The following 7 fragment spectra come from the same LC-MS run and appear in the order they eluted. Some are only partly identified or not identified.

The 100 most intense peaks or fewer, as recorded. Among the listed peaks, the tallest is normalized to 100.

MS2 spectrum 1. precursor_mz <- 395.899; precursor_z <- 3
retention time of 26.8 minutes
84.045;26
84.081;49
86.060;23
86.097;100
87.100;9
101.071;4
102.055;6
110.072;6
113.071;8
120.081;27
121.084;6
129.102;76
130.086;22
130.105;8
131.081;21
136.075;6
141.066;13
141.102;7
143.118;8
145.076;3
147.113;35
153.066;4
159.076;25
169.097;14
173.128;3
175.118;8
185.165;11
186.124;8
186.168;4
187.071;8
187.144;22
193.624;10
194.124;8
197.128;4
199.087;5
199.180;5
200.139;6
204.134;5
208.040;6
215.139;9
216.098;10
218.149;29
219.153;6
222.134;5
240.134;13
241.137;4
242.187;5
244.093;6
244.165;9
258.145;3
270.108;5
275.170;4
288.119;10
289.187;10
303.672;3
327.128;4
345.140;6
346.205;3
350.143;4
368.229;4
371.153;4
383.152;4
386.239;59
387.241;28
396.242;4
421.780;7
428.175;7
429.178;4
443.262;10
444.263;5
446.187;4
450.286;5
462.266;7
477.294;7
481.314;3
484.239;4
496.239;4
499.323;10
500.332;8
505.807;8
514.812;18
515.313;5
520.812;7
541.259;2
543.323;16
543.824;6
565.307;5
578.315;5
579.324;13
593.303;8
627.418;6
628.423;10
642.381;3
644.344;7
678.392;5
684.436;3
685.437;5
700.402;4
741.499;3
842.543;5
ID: [Carbamidomethyl]-TGETIKIPAAK (prob. 50%) or TGE[Carbamidomethyl]TIKIPAAK (prob. 25%) or another sequence or form (prob. 25%)
Same sequence; the site is what is uncertain.
Marked peaks for the first candidate:
- 147.113: y1
- 218.149: y2
- 289.187: y3
- 386.239: y4
- 193.624: y4(2+)
- 499.323: y5
- 627.418: y6
- 159.076: b1
- 216.098: b2
- 345.140: b3
- 446.187: b4
- 129.102: y1-H2O
- 130.086: y1-NH3
- 200.139: y2-H2O
- 368.229: y4-H2O
- 327.128: b3-H2O
- 428.175: b4-H2O
- 541.259: b5-H2O
- 131.081: a1
- 240.134: internal PAA
- 270.108: internal GET-H2O
- 288.119: internal GET
- 84.045: imm. E-H2O
- 84.081: imm. K-NH3
- 86.097: imm. L/I
- 102.055: imm. E
- 87.100: imm. L/I isotope
- 130.105: y1-H2O isotope
- 219.153: y2 isotope
- 241.137: internal PAA isotope
- 387.241: y4 isotope
- 429.178: b4-H2O isotope

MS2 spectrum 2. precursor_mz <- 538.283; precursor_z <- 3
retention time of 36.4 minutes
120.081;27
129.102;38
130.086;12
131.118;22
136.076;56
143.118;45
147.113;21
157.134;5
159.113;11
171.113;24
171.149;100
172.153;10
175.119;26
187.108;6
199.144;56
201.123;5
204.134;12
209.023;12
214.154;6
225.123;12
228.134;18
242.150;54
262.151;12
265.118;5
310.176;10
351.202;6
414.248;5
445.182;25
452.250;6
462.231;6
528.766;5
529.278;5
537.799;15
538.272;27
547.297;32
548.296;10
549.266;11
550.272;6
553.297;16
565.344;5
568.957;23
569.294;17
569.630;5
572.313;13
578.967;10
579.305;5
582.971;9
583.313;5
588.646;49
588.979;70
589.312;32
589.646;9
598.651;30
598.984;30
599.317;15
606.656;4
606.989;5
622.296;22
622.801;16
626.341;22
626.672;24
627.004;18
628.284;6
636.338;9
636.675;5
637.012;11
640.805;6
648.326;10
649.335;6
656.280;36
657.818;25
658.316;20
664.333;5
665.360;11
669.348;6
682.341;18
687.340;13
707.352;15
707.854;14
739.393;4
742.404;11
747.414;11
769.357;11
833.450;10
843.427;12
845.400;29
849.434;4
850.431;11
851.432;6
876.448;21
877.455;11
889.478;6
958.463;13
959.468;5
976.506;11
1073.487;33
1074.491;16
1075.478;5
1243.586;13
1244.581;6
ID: VVVAGIDDYDRVYK selected as M+1 (prob. 99%)
Modifications: none
Marked peaks:
- 147.113: y1
- 310.176: y2
- 565.344: y4
- 843.427: y6
- 958.463: y7
- 1073.487: y8
- 1243.586: y10
- 622.296: y10(2+)
- 657.818: y11(2+)
- 707.352: y12(2+)
- 199.144: b2
- 129.102: y1-H2O
- 130.086: y1-NH3
- 171.149: a2
- 228.134: internal VAG
- 242.150: internal AGI
- 136.076: imm. Y
- 172.153: a2 isotope
- 622.801: y10(2+) isotope
- 658.316: y11(2+) isotope
- 707.854: y12(2+) isotope
- 959.468: y7 isotope
- 1074.491: y8 isotope
- 1244.581: y10 isotope

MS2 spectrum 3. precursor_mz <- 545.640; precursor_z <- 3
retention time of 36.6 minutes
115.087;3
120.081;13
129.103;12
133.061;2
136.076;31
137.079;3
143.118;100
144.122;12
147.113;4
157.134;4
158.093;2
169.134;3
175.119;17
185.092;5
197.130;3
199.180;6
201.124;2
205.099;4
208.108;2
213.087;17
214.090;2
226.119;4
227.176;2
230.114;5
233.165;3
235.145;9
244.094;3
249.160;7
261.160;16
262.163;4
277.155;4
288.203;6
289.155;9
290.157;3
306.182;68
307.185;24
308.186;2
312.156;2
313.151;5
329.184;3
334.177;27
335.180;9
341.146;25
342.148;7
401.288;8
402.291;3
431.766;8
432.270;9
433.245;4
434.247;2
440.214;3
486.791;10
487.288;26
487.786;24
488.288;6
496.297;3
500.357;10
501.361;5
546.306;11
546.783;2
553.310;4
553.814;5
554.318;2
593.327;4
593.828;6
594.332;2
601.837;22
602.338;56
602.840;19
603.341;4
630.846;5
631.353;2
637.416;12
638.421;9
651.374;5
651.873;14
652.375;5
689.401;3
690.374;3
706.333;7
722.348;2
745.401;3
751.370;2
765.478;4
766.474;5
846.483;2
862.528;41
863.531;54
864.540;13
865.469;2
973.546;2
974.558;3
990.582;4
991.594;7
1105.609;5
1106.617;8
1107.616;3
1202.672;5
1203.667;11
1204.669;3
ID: [Carbamidomethyl]-LYVPDQPQHVILR (prob. 85%) or another sequence or form (prob. 15%)
Modifications: carbamidomethylation on the N-terminus
Marked peaks:
- 175.119: y1
- 288.203: y2
- 401.288: y3
- 500.357: y4
- 637.416: y5
- 765.478: y6
- 862.528: y7
- 431.766: y7(2+)
- 990.582: y8
- 1105.609: y9
- 553.310: y9(2+)
- 1202.672: y10
- 601.837: y10(2+)
- 651.374: y11(2+)
- 334.177: b2
- 433.245: b3
- 158.093: y1-NH3
- 487.288: y8-NH3(2+)
- 593.327: y10-NH3(2+)
- 143.118: a1
- 306.182: a2
- 169.134: internal VP-CO
- 185.092: internal PD-CO
- 197.130: internal VP
- 199.180: internal IL-CO
- 213.087: internal PD
- 226.119: internal QP
- 227.176: internal IL
- 244.094: internal DQ
- 312.156: internal VPD
- 341.146: internal PDQ
- 440.214: internal VPDQ
- 136.076: imm. Y
- 137.079: imm. Y isotope
- 144.122: a1 isotope
- 214.090: internal PD isotope
- 307.185: a2 isotope
- 308.186: a2 2nd isotope
- 335.180: b2 isotope
- 342.148: internal PDQ isotope
- 402.291: y3 isotope
- 434.247: b3 isotope
- 487.786: y8-NH3(2+) isotope
- 488.288: y8-NH3(2+) 2nd isotope
- 501.361: y4 isotope
- 553.814: y9(2+) isotope
- 554.318: y9(2+) 2nd isotope
- 593.828: y10-NH3(2+) isotope
- 594.332: y10-NH3(2+) 2nd isotope
- 638.421: y5 isotope

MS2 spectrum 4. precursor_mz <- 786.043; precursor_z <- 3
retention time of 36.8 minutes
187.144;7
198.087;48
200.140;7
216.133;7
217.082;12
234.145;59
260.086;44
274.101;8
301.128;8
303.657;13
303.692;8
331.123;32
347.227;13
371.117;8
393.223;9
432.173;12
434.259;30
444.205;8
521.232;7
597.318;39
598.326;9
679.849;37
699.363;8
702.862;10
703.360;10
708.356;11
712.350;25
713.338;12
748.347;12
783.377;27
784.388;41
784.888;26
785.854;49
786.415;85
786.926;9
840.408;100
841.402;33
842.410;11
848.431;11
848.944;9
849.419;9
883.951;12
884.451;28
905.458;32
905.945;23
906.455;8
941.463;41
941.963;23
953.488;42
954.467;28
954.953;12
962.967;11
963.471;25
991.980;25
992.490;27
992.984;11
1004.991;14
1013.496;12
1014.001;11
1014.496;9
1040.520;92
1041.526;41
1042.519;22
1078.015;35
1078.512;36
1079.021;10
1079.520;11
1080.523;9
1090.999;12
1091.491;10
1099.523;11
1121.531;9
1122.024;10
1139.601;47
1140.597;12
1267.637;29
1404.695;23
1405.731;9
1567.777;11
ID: ASGDTDAK[Carbamyl]YHQVSLGADYSLSK (prob. 90%)
Modifications: carbamylation on K8
Marked peaks:
- 234.145: y2
- 347.227: y3
- 434.259: y4
- 597.318: y5
- 712.350: y6
- 783.377: y7
- 840.408: y8
- 953.488: y9
- 1040.520: y10
- 1139.601: y11
- 1267.637: y12
- 1404.695: y13
- 702.862: y13(2+)
- 1567.777: y14
- 784.388: y14(2+)
- 905.458: y16(2+)
- 962.967: y17(2+)
- 1013.496: y18(2+)
- 1099.523: y20(2+)
- 331.123: b4
- 432.173: b5
- 216.133: y2-H2O
- 954.467: y17-NH3(2+)
- 1004.991: y18-NH3(2+)
- 1090.999: y20-NH3(2+)
- 198.087: b3-H2O
- 217.082: internal DT
- 260.086: internal SGD
- 274.101: internal GDT
- 301.128: internal YH
- 521.232: internal DAK[Carbamyl]Y
- 598.326: y5 isotope
- 703.360: y13(2+) isotope
- 784.888: y14(2+) isotope
- 1014.001: y18(2+) isotope
- 1014.496: y18(2+) 2nd isotope
- 1041.526: y10 isotope
- 1140.597: y11 isotope

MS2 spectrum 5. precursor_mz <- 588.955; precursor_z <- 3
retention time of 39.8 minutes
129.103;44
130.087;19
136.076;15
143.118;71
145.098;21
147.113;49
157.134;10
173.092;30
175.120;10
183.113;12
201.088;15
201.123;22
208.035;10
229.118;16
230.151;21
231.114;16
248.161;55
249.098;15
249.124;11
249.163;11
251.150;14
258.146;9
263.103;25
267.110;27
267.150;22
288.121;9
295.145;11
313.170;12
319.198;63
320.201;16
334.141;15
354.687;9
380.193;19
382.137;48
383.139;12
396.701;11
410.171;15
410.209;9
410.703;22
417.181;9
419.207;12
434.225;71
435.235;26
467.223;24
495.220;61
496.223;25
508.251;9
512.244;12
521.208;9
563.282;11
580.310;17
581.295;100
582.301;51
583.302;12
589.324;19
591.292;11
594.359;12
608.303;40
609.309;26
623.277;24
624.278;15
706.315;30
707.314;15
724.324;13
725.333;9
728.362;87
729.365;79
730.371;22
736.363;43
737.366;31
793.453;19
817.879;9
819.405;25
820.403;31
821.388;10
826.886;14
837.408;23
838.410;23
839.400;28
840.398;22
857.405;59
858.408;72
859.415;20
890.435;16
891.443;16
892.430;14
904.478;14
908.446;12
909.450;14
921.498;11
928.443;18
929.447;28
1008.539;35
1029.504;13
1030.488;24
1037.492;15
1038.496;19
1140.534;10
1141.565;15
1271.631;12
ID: unidentified

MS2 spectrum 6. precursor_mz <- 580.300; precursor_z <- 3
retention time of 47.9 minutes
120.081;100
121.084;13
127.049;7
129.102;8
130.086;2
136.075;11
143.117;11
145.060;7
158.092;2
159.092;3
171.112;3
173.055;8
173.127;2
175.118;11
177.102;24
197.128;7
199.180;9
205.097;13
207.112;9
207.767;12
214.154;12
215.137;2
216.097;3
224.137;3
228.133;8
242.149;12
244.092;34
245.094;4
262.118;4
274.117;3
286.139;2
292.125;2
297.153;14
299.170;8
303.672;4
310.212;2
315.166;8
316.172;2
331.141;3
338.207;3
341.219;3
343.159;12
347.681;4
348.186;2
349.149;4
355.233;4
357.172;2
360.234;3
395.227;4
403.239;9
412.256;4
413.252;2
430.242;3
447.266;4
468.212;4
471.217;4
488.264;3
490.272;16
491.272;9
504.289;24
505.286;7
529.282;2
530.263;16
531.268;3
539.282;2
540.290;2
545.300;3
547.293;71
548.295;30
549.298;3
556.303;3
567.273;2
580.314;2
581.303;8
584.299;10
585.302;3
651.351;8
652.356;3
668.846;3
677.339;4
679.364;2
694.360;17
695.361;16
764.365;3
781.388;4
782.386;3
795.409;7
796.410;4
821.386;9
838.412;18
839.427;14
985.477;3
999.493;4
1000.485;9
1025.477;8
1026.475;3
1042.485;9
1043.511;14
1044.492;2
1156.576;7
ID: GDAVQLIGFGSFGSGK[Carbamyl]R (prob. 90%)
Modifications: carbamylation on K16
Marked peaks:
- 175.118: y1
- 403.239: y3
- 490.272: y4
- 547.293: y5
- 694.360: y6
- 347.681: y6(2+)
- 781.388: y7
- 838.412: y8
- 985.477: y9
- 173.055: b2
- 244.092: b3
- 343.159: b4
- 471.217: b5
- 584.299: b6
- 158.092: y1-NH3
- 529.282: y5-H2O
- 530.263: y5-NH3
- 677.339: y6-NH3
- 764.365: y7-NH3
- 821.386: y8-NH3
- 1025.477: y10-NH3
- 567.273: b6-NH3
- 145.060: a2
- 216.097: a3
- 315.166: a4
- 556.303: a6
- 143.117: internal AV-CO
- 171.112: internal AV
- 177.102: internal GF-CO
- 205.097: internal GF
- 214.154: internal QL-CO
- 228.133: internal VQ
- 242.149: internal QL
- 262.118: internal GFG
- 274.117: internal FGS-H2O
- 286.139: internal DAV
- 292.125: internal FGS
- 299.170: internal AVQ
- 341.219: internal VQL
- 349.149: internal GFGS
- 355.233: internal QLI
- 412.256: internal AVQL
- 120.081: imm. F
- 121.084: imm. F isotope
- 245.094: b3 isotope
- 316.172: a4 isotope
- 348.186: y6(2+) isotope
- 491.272: y4 isotope
- 531.268: y5-NH3 isotope
- 548.295: y5 isotope
- 549.298: y5 2nd isotope
- 585.302: b6 isotope
- 782.386: y7 isotope
- 1026.475: y10-NH3 isotope

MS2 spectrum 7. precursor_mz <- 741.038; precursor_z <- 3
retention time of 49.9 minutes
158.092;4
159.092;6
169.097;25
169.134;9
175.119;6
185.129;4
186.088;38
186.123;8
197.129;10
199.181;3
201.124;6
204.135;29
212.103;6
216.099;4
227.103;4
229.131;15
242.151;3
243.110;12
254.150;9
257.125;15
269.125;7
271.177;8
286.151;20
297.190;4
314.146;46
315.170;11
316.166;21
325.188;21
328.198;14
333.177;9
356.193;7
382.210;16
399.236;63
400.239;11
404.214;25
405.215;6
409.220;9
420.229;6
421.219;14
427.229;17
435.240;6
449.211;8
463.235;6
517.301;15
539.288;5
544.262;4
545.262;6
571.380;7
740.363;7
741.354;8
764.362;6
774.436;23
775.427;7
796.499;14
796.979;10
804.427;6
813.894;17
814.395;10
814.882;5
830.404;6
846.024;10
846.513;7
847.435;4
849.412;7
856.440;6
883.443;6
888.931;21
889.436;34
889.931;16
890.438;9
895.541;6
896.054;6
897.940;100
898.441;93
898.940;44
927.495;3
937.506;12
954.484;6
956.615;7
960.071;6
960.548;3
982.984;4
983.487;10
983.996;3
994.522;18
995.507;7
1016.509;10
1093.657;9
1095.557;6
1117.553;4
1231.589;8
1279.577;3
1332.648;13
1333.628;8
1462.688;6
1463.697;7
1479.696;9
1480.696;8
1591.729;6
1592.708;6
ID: no reliable match

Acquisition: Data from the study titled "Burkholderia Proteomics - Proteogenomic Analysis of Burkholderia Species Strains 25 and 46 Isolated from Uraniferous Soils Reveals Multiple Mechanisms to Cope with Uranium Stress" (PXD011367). Origin (species): Burkholderia sp. H5.7(2011). Recorded for this sample: strain: SRS-46; genome: SAMN08567954; material: cells; treatment: uranyl nitrate; dose: 1000 µM uranium; time: 1 day; medium: 4 M medium with 0.04% yeast extract. Proteolytic enzyme: trypsin. Instrument used: Q Exactive.